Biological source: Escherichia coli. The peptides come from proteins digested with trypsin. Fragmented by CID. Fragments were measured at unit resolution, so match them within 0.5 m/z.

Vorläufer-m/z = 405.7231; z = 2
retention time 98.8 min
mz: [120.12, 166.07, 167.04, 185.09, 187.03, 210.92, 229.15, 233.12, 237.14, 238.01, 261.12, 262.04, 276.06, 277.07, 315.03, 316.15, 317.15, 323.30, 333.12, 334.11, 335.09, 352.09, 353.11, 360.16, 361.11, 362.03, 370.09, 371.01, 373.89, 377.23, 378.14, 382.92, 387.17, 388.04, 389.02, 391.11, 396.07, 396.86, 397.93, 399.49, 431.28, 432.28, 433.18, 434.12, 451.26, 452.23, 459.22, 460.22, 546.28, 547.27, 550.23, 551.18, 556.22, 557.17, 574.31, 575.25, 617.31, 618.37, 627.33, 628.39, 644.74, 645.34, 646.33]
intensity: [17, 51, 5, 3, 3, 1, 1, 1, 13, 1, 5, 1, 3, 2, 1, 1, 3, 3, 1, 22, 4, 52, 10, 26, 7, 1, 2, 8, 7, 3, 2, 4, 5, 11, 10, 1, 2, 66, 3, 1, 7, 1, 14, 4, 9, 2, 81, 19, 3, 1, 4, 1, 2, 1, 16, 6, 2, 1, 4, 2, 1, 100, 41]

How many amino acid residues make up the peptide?
It contains 7 residues.

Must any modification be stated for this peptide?
None.

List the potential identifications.
LFVVDAF
Probability correct: 0.99

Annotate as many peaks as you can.
120.12 imm(F), 166.07 y1, 237.14 y2, 261.12 b2, 334.11 y3-H2O, 352.09 y3, 353.11 y3 iso1, 360.16 b3, 361.11 b3 iso1, 396.86 precursor-H2O^2, 431.28 a4, 433.18 y4-H2O, 434.12 y4-H2O iso1, 451.26 y4, 452.23 y4 iso1, 459.22 b4, 460.22 b4 iso1, 546.28 a5, 550.23 y5, 551.18 y5 iso1, 556.22 b5-H2O, 574.31 b5, 575.25 b5 iso1, 617.31 a6, 627.33 b6-H2O, 628.39 b6-H2O iso1, 645.34 b6, 646.33 b6 iso1

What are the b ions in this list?
b2, b3, b4, b5 and b6.

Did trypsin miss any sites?
None.